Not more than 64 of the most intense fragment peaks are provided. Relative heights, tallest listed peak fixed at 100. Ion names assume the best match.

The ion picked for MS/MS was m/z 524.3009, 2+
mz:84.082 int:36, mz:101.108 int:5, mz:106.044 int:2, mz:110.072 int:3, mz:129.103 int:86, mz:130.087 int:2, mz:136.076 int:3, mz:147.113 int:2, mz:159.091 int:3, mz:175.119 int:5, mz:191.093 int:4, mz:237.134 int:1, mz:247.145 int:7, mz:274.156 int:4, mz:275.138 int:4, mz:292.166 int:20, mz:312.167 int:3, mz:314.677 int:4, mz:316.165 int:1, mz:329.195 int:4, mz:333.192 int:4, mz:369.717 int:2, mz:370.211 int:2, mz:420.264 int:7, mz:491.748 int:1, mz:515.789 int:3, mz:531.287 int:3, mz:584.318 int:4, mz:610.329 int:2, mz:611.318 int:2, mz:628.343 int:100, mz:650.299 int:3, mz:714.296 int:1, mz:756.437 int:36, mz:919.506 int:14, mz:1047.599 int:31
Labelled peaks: [(175.119, "y1"), (329.195, "y3"), (531.287, "y5"), (628.343, "y6"), (314.677, "y6++"), (756.437, "y7"), (919.506, "y8"), (292.166, "b2"), (420.264, "b3"), (312.167, "y3-NH3"), (610.329, "y6-H2O"), (611.318, "y6-NH3"), (369.717, "y7-H2O++"), (370.211, "y7-NH3++"), (274.156, "b2-H2O"), (275.138, "b2-NH3"), (101.108, "a1"), (515.789, "parent-NH3++"), (1047.599, "parent"), (84.082, "imm K-NH3"), (136.076, "imm Y")]
Sequence: KYKPTTPGR, very high
Mods: none; Chemical formula: C47H78N14O13; Error: -0.0 ppm; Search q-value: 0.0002; From protein: Large ribosomal subunit protein uL2 (rplB, A0ABY3Z3Q2); Protein positions: 5-13; Taxon: Streptomyces rimosus; Precursor neutral mass: 1046.587 Da

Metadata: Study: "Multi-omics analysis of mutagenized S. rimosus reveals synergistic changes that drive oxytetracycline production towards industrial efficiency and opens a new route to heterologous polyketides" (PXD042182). The sample originates from Streptomyces rimosus subsp. rimosus. Sample details: material: cells. The protease here was trypsin. Mass spectrometer used: Q Exactive HF. Peaks come from MaxQuant's processed lists, in which most multiply charged fragments are given as 1+.